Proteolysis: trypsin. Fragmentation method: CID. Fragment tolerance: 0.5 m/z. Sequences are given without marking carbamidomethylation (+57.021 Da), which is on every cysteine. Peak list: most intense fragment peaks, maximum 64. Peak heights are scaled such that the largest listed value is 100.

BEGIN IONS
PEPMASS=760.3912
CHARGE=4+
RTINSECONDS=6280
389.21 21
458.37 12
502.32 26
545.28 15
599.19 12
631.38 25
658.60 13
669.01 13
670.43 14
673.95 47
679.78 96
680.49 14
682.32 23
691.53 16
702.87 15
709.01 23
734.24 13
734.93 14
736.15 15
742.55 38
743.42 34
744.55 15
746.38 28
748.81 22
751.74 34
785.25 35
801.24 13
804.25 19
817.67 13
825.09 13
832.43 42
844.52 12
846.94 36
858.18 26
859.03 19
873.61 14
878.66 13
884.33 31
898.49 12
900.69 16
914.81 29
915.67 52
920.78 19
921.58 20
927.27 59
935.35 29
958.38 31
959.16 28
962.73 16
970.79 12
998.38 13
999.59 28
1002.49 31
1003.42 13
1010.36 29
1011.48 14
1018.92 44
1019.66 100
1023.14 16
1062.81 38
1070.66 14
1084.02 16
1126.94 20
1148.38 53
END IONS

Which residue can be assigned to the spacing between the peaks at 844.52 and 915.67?
The separation is 71.15, consistent with alanine (A) at residue mass 71.04.

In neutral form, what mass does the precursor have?
It comes to 3037.536 Da, via (m/z − 1.00728) × 4.

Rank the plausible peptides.
FIQGVIEGASPASNVTSHQLEELELNQK
Confidence in the match: secure
Runners-up: none close

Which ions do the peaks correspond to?
389.21 = y3 or b3, 502.32 = y4, 545.28 = b5, 631.38 = y5, 679.78 = y18+++, 736.15 = b15++, 751.74 = y21+++, 832.43 = y23+++, 844.52 = b8, 873.61 = y7, 884.33 = y25+++, 898.49 = b18++ or b9-NH3, 915.67 = b9, 935.35 = y16++, 962.73 = b19++, 970.79 = y17++, 1002.49 = y8 or b10, 1018.92 = y18++ or b20++, 1062.81 = y19++, 1126.94 = y21++, 1148.38 = b22++

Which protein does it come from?
Acylphosphatase (acyP, A6QGV5), residues 55 to 82.

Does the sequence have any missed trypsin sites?
No missed cleavages.